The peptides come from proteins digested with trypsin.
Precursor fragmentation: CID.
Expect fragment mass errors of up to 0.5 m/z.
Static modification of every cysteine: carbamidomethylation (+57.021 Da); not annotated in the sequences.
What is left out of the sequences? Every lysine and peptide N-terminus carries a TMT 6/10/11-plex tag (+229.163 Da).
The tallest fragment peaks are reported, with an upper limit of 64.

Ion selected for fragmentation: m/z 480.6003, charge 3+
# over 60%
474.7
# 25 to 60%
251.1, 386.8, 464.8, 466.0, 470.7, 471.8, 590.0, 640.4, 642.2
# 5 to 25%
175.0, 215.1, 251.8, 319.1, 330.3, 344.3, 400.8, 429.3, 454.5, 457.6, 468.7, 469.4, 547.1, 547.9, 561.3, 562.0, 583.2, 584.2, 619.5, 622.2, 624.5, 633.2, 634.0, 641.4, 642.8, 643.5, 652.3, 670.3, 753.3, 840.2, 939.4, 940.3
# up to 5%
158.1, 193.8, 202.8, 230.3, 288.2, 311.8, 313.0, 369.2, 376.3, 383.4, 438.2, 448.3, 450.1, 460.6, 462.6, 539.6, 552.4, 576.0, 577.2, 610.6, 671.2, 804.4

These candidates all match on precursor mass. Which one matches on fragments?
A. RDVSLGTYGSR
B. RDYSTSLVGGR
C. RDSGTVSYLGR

Choice A, RDVSLGTYGSR.

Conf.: 99%
Ion assignments: 158.1 (y1-NH3) | 175.0 (y1) | 193.8 (b1 2+) | 251.1 (b2 2+) | 319.1 (y3) | 344.3 (b4 2+) | 400.8 (b5 2+) | 429.3 (b6 2+) | 470.7 (b7-H2O 2+ or y9 2+) | 474.7 (p-H2O 3+) | 561.3 (b8 2+) | 583.2 (y5) | 584.2 (y5 iso1) | 590.0 (b9 2+) | 622.2 (y6-H2O) | 624.5 (b10-H2O 2+) | 633.2 (b10 2+) | 640.4 (y6) | 641.4 (y6 iso1) | 670.3 (b4-NH3) | 671.2 (b4-NH3 iso1) | 753.3 (y7) | 840.2 (y8) | 939.4 (y9)